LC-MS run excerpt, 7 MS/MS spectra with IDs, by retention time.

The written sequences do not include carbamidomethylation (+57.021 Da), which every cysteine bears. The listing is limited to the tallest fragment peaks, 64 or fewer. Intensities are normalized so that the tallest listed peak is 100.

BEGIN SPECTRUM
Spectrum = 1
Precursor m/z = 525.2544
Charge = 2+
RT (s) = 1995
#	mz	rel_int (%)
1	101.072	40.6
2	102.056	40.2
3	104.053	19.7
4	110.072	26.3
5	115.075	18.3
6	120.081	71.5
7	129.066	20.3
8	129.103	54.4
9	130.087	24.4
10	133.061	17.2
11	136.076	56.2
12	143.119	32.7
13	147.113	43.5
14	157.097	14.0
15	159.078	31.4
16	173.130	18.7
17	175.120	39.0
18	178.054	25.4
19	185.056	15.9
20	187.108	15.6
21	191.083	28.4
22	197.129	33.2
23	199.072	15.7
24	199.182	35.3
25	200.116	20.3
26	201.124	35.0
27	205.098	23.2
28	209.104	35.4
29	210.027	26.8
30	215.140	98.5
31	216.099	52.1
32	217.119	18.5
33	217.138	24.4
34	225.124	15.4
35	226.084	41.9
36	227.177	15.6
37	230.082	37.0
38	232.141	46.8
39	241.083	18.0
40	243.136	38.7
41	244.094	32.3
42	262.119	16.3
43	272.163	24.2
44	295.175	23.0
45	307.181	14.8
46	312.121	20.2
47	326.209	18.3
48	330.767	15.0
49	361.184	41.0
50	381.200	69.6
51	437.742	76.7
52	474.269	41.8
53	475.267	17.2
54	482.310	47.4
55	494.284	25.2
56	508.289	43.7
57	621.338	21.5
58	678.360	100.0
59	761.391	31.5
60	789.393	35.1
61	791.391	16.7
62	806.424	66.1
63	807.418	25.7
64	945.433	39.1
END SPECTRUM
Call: NEQGFIEGR
Estimated confidence: 0.99
Competing matches: none
Source protein: ADP,ATP carrier protein (AXG93_3491s1200, A0A176VMV4)
Order taken from the database: N1-E2
Ions assigned: y1+ = 175.120; y2+ = 232.141; y3+ = 361.184; y4+ = 474.269; y5+ = 621.338; y6+ = 678.360; y7+ = 806.424; b2+ = 244.094; y7-NH3+ = 789.393; b2-H2O+ = 226.084; a2+ = 216.099; Imm-Q = 101.072; Imm-E = 102.056; Imm-F = 120.081

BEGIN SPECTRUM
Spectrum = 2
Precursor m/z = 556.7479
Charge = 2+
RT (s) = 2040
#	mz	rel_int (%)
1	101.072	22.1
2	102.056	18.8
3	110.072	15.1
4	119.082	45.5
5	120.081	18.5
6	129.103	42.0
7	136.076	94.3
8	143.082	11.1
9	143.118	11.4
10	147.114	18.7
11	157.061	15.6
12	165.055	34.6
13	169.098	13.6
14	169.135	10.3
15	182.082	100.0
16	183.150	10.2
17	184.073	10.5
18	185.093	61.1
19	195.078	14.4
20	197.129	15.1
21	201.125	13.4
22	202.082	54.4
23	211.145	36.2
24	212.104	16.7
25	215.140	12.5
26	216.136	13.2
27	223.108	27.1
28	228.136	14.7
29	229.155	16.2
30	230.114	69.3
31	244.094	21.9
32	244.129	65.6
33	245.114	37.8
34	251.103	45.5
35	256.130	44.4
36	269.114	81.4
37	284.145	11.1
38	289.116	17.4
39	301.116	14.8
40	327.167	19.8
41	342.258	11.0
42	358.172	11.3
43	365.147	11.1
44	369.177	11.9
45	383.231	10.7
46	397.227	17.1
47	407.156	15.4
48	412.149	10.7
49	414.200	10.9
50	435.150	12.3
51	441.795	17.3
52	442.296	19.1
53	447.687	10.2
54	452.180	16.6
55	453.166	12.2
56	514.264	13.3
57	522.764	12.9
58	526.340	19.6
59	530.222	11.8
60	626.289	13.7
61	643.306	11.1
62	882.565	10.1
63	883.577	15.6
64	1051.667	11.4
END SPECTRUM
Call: TQQDGISNSY
Estimated confidence: 0.99
Competing matches: none
Order taken from the database: T1-Q2, D4-G5, S7-N8
Ions assigned: y1+ = 182.082; y2+ = 269.114; b2+ = 230.114; b3+ = 358.172; b5+ = 530.222; b6+ = 643.306; y2-H2O+ = 251.103; y3-H2O+ = 365.147; y4-H2O+ = 452.180; y4-NH3+ = 453.166; b2-H2O+ = 212.104; int(SNS) = 289.116; int(QDG) = 301.116; int(QDGI) = 414.200; Imm-Q = 101.072; Imm-Y = 136.076

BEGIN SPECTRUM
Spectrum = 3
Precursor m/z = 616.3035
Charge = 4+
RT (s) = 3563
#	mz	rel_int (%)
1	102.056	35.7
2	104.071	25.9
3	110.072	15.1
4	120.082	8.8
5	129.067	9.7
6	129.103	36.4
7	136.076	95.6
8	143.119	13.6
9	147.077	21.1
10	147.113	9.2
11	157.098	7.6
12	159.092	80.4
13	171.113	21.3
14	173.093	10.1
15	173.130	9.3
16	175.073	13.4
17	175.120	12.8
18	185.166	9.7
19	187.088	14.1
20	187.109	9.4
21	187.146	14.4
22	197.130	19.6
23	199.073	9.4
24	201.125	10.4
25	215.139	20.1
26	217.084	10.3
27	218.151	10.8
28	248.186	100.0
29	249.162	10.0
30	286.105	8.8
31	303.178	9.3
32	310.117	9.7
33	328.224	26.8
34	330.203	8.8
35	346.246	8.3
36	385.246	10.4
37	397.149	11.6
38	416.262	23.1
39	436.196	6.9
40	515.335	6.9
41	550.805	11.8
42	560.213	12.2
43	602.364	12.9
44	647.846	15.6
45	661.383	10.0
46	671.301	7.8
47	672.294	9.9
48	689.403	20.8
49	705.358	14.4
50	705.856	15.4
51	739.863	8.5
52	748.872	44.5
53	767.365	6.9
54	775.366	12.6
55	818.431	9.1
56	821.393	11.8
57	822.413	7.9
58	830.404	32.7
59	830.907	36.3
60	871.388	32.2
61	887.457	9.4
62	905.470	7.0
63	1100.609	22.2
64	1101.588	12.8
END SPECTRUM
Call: SSENGLTLYSN[+0.9840]GHPNEVSLDKAK picked at isotope +1
Estimated confidence: 0.90
Competing matches: none
Order taken from the database: E3-L8, G12-H13, P14-V17, S18-D20
Ions assigned: y1+ = 147.113; y2+ = 218.151; y3+ = 346.246; y6+ = 661.383; y10+ = 1100.609; y10++ = 550.805; y12++ = 647.846; y13++ = 705.358; y14++ = 748.872; y15++ = 830.404; b2+ = 175.073; y1-H2O+ = 129.103; y2-NH3+ = 201.125; y14-H2O++ = 739.863; y15-H2O++ = 821.393; b3-H2O+ = 286.105; b7-H2O+ = 671.301; b7-NH3+ = 672.294; a2+ = 147.077; int(N[+0.9840]GH) = 310.117; int(LTL) = 328.224; int(GLTL) = 385.246; int(SN[+0.9840]GH) = 397.149; Imm-E = 102.056; Imm-H = 110.072; Imm-Y = 136.076; y13++ 13C = 705.856; y15++ 13C = 830.907

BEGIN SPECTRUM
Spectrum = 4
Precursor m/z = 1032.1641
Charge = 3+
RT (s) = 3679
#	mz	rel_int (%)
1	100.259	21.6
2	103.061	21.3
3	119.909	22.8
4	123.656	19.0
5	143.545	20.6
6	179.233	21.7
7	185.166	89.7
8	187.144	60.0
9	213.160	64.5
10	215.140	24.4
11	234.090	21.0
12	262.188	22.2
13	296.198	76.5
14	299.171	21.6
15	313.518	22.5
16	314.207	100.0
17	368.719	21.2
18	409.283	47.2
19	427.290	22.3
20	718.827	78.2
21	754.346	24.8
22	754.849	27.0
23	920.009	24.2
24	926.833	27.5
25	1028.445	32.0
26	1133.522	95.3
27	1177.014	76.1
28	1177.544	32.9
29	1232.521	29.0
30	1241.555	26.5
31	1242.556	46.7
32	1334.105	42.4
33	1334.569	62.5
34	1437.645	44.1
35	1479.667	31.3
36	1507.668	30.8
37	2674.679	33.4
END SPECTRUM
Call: LVTIGQESPLSTSSADAPGEDEKASSGGSTSK picked at isotope +1
Estimated confidence: 0.90
Competing matches: none
Order taken from the database: L1-V2, G5-Q6, P9-L10, S11-D16, P18-K32
Ions assigned: y15++ = 718.827; y16+ = 1507.668; y16++ = 754.346; y22++ = 1028.445; y24++ = 1133.522; y25++ = 1177.014; y26++ = 1241.555; y28++ = 1334.105; b2+ = 213.160; b3+ = 314.207; b4+ = 427.290; b3-H2O+ = 296.198; b4-H2O+ = 409.283; a2+ = 185.166; int(TI-CO) = 187.144; int(TI) = 215.140; int(IGQ) = 299.171; y16++ 13C = 754.849

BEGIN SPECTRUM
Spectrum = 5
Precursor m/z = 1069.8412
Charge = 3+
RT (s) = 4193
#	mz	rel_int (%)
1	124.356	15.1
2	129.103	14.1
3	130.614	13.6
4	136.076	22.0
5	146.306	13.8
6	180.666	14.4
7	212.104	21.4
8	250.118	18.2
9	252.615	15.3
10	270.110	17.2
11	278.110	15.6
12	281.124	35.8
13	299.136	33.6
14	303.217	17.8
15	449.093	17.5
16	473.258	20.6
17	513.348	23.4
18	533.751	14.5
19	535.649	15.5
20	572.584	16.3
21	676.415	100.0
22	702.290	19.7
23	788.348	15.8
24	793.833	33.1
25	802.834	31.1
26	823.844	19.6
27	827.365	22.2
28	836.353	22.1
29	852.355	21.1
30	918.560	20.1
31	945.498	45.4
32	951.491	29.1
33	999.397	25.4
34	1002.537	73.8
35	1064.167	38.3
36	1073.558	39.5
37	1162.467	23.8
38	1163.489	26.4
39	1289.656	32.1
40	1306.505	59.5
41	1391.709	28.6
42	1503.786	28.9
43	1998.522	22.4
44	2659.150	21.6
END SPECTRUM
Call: NYGERDTYYGSPNSVLTSEAGPGDYPIRK picked at isotope +1
Estimated confidence: 0.99
Competing matches: none
Order taken from the database: N1-Y2, G3-T7, G10-S11, N13-S14, L16-T17, S18-E19, P22-D24, P26-I27, R28-K29
Ions assigned: y2+ = 303.217; y4+ = 513.348; y5+ = 676.415; y8+ = 945.498; y8++ = 473.258; y9+ = 1002.537; y10+ = 1073.558; y12+ = 1289.656; y14+ = 1503.786; b2+ = 278.110; b7+ = 836.353; b8+ = 999.397; b9+ = 1162.467; b11+ = 1306.505; b12++ = 702.290; b14++ = 802.834; b15++ = 852.355; b14-H2O++ = 793.833; a2+ = 250.118; int(PN) = 212.104; Imm-Y = 136.076

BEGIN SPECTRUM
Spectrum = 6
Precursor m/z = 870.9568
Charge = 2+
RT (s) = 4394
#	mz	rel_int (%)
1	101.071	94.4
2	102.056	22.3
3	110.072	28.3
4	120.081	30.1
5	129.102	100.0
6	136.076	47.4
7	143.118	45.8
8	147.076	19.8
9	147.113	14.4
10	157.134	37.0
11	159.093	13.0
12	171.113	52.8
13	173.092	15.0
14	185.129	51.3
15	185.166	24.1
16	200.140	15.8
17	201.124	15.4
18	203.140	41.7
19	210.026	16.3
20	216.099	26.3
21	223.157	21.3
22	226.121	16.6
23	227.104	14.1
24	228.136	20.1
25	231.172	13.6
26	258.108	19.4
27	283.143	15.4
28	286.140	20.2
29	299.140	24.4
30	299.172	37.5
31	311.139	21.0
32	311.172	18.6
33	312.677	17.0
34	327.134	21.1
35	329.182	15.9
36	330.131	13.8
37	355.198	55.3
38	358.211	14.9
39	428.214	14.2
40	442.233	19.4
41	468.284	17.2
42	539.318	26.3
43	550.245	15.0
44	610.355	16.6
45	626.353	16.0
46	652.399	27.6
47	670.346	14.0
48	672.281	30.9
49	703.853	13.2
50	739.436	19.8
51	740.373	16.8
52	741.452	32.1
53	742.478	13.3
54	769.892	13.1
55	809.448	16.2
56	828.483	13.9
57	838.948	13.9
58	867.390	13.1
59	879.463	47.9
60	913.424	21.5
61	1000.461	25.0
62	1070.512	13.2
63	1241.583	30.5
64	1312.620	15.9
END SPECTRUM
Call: AVQEEDQLSPEKLAIA
Estimated confidence: 0.85
Competing matches: none
Order taken from the database: A1-V2, E5-D6, Q7-L8, P10-A14, I15-A16
Ions assigned: y2+ = 203.140; y7+ = 741.452; y8+ = 828.483; b2+ = 171.113; b3+ = 299.172; b4+ = 428.214; b6+ = 672.281; b8+ = 913.424; b9+ = 1000.461; b14++ = 769.892; y2-H2O+ = 185.129; a2+ = 143.118; int(QLS-H2O) = 311.172; int(QLS) = 329.182; int(PEK) = 355.198; int(SPEK) = 442.233; int(PEKL) = 468.284; int(PEKLA) = 539.318; int(PEKLAI) = 652.399; Imm-Q = 101.071; Imm-E = 102.056

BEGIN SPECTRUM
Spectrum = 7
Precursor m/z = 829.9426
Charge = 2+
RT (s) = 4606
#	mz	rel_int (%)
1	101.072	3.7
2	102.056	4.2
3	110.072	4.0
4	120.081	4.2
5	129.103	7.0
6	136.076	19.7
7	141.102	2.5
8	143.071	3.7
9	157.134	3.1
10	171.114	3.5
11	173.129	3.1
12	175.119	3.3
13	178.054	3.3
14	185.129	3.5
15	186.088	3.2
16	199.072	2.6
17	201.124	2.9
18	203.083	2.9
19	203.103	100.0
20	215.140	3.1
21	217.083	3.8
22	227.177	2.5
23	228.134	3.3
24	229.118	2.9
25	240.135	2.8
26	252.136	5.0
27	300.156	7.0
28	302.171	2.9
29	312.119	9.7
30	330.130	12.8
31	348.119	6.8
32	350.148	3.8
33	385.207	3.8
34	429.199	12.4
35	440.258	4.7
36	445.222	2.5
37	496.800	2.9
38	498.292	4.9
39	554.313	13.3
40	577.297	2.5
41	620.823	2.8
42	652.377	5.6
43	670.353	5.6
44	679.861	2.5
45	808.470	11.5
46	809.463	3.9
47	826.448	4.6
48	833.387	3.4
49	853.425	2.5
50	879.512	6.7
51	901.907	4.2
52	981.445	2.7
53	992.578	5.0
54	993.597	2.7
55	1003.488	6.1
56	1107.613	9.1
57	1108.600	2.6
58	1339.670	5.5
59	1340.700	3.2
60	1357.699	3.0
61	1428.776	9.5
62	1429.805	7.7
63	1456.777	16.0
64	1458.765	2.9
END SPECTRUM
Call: APERVVGVALDYSVPS
Estimated confidence: 0.85
Competing matches: none
Source protein: UspA domain-containing protein (AXG93_3817s1360, A0A176W1T9)
Order taken from the database: A1-V6, G7-V8, Y12-S13, P15-S16
Ions assigned: y2+ = 203.103; y3+ = 302.171; b6+ = 652.377; b8+ = 808.470; b9+ = 879.512; b9++ = 440.258; b10+ = 992.578; b10++ = 496.800; b11+ = 1107.613; b11++ = 554.313; b13+ = 1357.699; b14+ = 1456.777; y8-H2O+ = 833.387; b13-NH3+ = 1340.700; b13-H2O++ = 670.353; a2+ = 141.102; int(AL-CO) = 157.134; int(VA) = 171.114; int(AL) = 185.129; int(LD-CO) = 201.124; int(GVA) = 228.134; int(LD) = 229.118; int(ALD) = 300.156; Imm-E = 102.056; Imm-Y = 136.076

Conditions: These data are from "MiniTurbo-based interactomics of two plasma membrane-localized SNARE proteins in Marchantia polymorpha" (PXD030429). Sample species: Marchantia polymorpha. Protease: trypsin. Fragmentation was carried out by HCD, with Q Exactive as the instrument.